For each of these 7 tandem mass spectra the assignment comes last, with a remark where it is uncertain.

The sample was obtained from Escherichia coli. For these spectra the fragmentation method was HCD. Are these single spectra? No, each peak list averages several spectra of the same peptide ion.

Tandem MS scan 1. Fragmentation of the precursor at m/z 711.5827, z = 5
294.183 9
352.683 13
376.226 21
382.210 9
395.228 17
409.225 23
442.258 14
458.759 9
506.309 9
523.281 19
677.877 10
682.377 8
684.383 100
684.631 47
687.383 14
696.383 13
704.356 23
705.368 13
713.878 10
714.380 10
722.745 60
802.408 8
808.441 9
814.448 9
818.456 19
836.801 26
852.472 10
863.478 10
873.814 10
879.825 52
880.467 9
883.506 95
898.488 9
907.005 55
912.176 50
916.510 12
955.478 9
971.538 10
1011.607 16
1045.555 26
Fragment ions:
  687.383 y6
  883.506 y8 +PV
  442.258 y8(2+)
  1011.607 y9 +K
  506.309 y9(2+)
  677.877 y12(2+) +DEV
  907.005 y16(2+)
  704.356 b6
  352.683 b6(2+)
  409.225 b7(2+) +L
  916.510 b8 +V
  458.759 b8(2+)
  1045.555 b9 +E
  523.281 b9(2+)
  714.380 b13(2+)
  705.368 b13-18(2+)
Top candidate: FGKFSHLVEPGLN[+0.9840]WKPTFIDEVKPVNVEAVR
Estimated probability: 0.90
PTMs: deamidation on N13 | Calculated mass: 3552.8769 Da | Backbone bonds with an ion: 10 of 30 | Organism: Escherichia coli

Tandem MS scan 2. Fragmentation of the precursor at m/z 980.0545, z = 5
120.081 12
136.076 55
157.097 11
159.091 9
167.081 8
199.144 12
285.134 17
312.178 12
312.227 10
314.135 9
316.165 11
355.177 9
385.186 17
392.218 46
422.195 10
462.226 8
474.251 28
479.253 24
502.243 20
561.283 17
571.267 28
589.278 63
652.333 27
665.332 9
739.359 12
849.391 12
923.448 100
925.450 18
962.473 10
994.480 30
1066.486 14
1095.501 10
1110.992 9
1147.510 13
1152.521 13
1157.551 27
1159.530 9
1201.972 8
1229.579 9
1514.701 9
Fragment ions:
  392.218 y4
  652.333 y6 +PY
  739.359 y7 +S
  923.448 y9 +PS
  462.226 y9(2+)
  994.480 y10 +A
  1157.551 y11 +Y
  665.332 y13(2+) +TA
  285.134 b2 +FH
  422.195 b3 +H
  1066.486 b9
  1229.579 b10 +Y
  1514.701 b13 +GDL
  1152.521 b20(2+)
  120.081 Imm-F
  136.076 Imm-Y
Top candidate: FHHISTDEVYGDLPHPDEVN[+0.9840]SNETLQLFTETTAYAPSSPYSASK
Estimated probability: 0.70
Other contenders: FHHISTDEVYGDLPHPDEVNSN[+0.9840]ETLQLFTETTAYAPSSPYSASK (confidence 0.20)
The site of the modification is ambiguous.

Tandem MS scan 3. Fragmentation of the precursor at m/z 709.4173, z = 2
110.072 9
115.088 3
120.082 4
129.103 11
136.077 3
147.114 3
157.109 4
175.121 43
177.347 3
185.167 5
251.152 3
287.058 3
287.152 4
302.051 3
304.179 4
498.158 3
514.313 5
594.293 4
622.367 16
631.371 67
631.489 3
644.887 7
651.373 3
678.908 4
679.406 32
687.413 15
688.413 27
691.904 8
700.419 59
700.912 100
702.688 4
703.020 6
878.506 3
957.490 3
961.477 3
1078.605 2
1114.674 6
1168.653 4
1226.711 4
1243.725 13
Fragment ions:
  175.121 y1 +R
  304.179 b2 +FR
  1114.674 b9
  1243.725 b10 +E
  622.367 b10(2+)
  157.109 y1-18
  287.152 b2-17
  700.419 precursor-18(2+)
  700.912 precursor-17(2+)
  120.082 Imm-F
Top candidate: FRELTVLRVER
Estimated probability: 0.90
PTMs: none | Calculated mass: 1416.8201 Da | Backbone bonds with an ion: 3 of 10 | Organism: Escherichia coli

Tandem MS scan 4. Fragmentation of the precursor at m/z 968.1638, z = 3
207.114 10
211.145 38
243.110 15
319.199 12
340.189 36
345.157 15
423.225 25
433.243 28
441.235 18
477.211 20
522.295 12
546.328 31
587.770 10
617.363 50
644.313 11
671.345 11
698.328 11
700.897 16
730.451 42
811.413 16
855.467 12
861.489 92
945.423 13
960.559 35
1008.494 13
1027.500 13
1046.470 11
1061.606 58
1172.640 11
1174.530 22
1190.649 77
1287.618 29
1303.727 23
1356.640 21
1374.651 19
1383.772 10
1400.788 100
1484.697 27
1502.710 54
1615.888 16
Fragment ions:
  319.199 y3 +TAK
  433.243 y4 +N
  546.328 y5 +L
  617.363 y6 +A
  730.451 y7 +L
  861.489 y8 +M
  960.559 y9 +V
  1061.606 y10 +T
  1190.649 y11 +E
  1303.727 y12 +I
  1400.788 y13 +P
  700.897 y13(2+)
  1615.888 y15 +SQ
  477.211 b4
  945.423 b8
  1046.470 b9 +T
  1174.530 b10 +Q
  587.770 b10(2+)
  1287.618 b11 +L
  644.313 b11(2+)
  1374.651 b12 +S
  1502.710 b13 +Q
  1172.640 y11-18
  1383.772 y13-17
  345.157 b3-18
  1356.640 b12-18
  1484.697 b13-18
  207.114 a2
  211.145 internal-PI
  243.110 internal-QN
  340.189 internal-PIE
  441.235 internal-PIET
  671.345 internal-PIETVM
  698.328 internal-PAYHTQ
Top candidate: FSQNPAYHTQLSQPIETVMLALNTAK
Estimated probability: 0.99
PTMs: none | Calculated mass: 2901.4695 Da | Backbone bonds with an ion: 17 of 25 | Organism: Escherichia coli

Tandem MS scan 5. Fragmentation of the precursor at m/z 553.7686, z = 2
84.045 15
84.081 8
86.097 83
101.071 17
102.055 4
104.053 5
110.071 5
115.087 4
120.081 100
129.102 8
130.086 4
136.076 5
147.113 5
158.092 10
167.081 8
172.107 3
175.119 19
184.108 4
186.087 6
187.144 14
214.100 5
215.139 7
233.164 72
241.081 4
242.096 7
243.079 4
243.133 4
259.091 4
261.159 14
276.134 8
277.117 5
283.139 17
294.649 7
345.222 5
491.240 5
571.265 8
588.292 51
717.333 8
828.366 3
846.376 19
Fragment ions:
  175.119 y1 +R
  491.240 y4 +GQM
  588.292 y5 +P
  294.649 y5(2+)
  717.333 y6 +E
  846.376 y7 +E
  261.159 b2 +FI
  158.092 y1-17
  571.265 y5-17
  828.366 y7-18
  233.164 a2
  186.087 internal-GQ
  215.139 internal-IE-28
  241.081 internal-EE-18
  243.133 internal-IE
  259.091 internal-EE
  283.139 internal-PGQ
  84.045 Imm-E-18
  86.097 Imm-L/I
  101.071 Imm-Q
  102.055 Imm-E
  104.053 Imm-M
  120.081 Imm-F
Top candidate: FIEEPGQMR
Estimated probability: 0.99
PTMs: none | Calculated mass: 1105.5226 Da | Backbone bonds with an ion: 5 of 8

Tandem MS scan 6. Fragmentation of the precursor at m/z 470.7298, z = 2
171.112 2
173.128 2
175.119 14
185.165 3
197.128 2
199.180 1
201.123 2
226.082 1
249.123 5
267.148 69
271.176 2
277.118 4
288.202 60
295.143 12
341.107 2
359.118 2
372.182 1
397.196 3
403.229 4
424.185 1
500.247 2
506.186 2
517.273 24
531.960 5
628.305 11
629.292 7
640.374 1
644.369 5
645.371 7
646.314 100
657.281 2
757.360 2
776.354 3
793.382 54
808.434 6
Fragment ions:
  175.119 y1 +R
  288.202 y2 +L
  403.229 y3 +D
  517.273 y4 +N
  646.314 y5 +E
  793.382 y6 +F
  397.196 y6(2+)
  295.143 b2 +FF
  424.185 b3 +E
  271.176 y2-17
  500.247 y4-17
  628.305 y5-18
  629.292 y5-17
  776.354 y6-17
  267.148 a2
  249.123 internal-FE-28
  277.118 internal-FE
  341.107 internal-END-18
  359.118 internal-END
  506.186 internal-FEND
Top candidate: FFENDLR
Estimated probability: 0.99
PTMs: none | Calculated mass: 939.4450 Da | Backbone bonds with an ion: 6 of 6 | Organism: Escherichia coli

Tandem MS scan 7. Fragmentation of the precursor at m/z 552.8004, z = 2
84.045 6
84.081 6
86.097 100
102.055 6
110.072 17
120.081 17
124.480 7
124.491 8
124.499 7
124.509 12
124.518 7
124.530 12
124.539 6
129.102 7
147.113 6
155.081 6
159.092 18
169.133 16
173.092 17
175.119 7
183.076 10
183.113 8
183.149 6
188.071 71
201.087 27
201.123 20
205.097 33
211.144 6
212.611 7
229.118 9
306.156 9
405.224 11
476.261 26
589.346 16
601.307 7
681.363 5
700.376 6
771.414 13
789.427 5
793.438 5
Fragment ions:
  147.113 y1 +K
  229.118 b2 +EV
  129.102 y1-18
  102.055 a1
  201.123 a2
  84.045 Imm-E-18
  84.081 Imm-K-17
  86.097 Imm-L/I
Top candidate: EVPVEYIAGK
Estimated probability: 0.60